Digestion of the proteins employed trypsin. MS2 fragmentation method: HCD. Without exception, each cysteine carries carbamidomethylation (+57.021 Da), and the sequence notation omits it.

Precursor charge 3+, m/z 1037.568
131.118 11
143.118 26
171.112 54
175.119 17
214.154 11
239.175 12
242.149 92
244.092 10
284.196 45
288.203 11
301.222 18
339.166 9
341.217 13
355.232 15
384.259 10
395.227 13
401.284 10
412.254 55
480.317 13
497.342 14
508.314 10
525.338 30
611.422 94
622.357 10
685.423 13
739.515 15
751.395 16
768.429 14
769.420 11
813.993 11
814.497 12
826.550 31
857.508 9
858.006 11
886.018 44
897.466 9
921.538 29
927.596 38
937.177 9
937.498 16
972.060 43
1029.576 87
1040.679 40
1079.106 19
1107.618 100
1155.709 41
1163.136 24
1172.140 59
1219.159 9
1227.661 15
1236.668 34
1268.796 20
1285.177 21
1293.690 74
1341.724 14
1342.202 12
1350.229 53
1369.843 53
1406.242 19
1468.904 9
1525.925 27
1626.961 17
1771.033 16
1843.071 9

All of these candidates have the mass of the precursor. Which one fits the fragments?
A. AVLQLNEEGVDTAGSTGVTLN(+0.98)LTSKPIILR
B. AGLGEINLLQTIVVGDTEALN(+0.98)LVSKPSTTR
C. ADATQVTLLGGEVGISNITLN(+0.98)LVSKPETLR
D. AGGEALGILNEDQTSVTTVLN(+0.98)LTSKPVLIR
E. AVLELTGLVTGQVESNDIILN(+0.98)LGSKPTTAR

The answer is A. Matches (b and y ions) = 34 for A, 4 for B, 2 for C, 4 for D and 3 for E.

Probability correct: 0.99
Peaks accounted for:
143.118	a2+
171.112	b2+
175.119	y1+
214.154	LQ-CO internal
242.149	LQ internal
244.092	NE internal
284.196	b3+
288.203	y2+
341.217	VLQ internal
355.232	LQL internal
384.259	y3-NH3+
395.227	b4-NH3+
401.284	y3+
412.254	b4+
497.342	y4-NH3+
508.314	b5-NH3+
525.338	b5+
611.422	y5+
622.357	b6-NH3+
685.423	y12++
739.515	y6+
751.395	b7-NH3+
768.429	b7+
813.993	y15++
814.497	y15++ isotope
826.550	y7+
857.508	y16++
858.006	y16++ isotope
886.018	y17++
897.466	b8+
921.538	y18++
927.596	y8+
972.060	y19++
1029.576	y20++
1040.679	y9+
1079.106	y21++
1107.618	y22++
1155.709	y10+
1163.136	y23-H2O++
1172.140	y23++
1227.661	y24-H2O++
1236.668	y24++
1268.796	y11+
1285.177	y25-NH3++
1293.690	y25++
1341.724	y26-NH3++
1350.229	y26++
1369.843	y12+
1468.904	y13+
1525.925	y14+
1626.961	y15+
1771.033	y17+